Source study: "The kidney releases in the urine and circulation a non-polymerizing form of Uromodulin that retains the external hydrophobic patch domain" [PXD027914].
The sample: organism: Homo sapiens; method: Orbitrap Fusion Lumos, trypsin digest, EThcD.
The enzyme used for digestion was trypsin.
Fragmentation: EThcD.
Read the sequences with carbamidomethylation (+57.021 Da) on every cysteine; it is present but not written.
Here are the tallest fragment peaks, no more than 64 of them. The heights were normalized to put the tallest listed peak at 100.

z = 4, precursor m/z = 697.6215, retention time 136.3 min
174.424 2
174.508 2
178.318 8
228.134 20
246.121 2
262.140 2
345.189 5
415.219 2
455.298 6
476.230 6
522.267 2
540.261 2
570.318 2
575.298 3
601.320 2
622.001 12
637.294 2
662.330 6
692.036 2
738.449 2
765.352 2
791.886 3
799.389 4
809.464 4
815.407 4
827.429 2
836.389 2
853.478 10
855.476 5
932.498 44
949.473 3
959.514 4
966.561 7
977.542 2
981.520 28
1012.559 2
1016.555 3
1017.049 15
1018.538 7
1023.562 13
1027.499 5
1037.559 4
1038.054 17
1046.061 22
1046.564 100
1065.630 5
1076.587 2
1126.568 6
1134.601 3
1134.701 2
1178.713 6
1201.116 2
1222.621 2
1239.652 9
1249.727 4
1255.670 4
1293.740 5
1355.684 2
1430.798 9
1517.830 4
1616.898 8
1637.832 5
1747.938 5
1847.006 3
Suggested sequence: FDNKDQALFPNQFVNVHLLADTLK (0.90)
Molecular formula: C128H195N33O37
Calculated monoisotopic mass: 2786.4392 Da
Error: +6.4 ppm
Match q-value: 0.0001
Measured neutral mass: 2786.457 Da
Stretches of unproven order: F1-K4, P10-F13, V14-D21, T22-K24
Peak annotations:
174.424 2 unassigned
174.508 2 unassigned
178.318 8 unassigned
228.134 20 unassigned
246.121 2 unassigned
262.140 2 unassigned
345.189 5 unassigned
415.219 2 unassigned
455.298 6 unassigned
476.230 6 unassigned
522.267 2 c4
540.261 2 b9 2+
570.318 2 y15 3+
575.298 3 unassigned
601.320 2 unassigned
622.001 12 unassigned
637.294 2 c5
662.330 6 unassigned
692.036 2 unassigned
738.449 2 unassigned
765.352 2 c6
791.886 3 c13 2+
799.389 4 unassigned
809.464 4 unassigned
815.407 4 unassigned
827.429 2 unassigned
836.389 2 c7
853.478 10 unassigned
855.476 5 unassigned
932.498 44 unassigned
949.473 3 c8
959.514 4 unassigned
966.561 7 unassigned
977.542 2 unassigned
981.520 28 unassigned
1012.559 2 z18 2+
1016.555 3 unassigned
1017.049 15 unassigned
1018.538 7 unassigned
1023.562 13 unassigned
1027.499 5 unassigned
1037.559 4 unassigned
1038.054 17 unassigned
1046.061 22 unassigned
1046.564 100 unassigned
1065.630 5 unassigned
1076.587 2 z19 2+
1126.568 6 unassigned
1134.601 3 unassigned
1134.701 2 unassigned
1178.713 6 unassigned
1201.116 2 unassigned
1222.621 2 c21 2+
1239.652 9 unassigned
1249.727 4 unassigned
1255.670 4 unassigned
1293.740 5 unassigned
1355.684 2 unassigned
1430.798 9 unassigned
1517.830 4 unassigned
1616.898 8 unassigned
1637.832 5 unassigned
1747.938 5 unassigned
1847.006 3 unassigned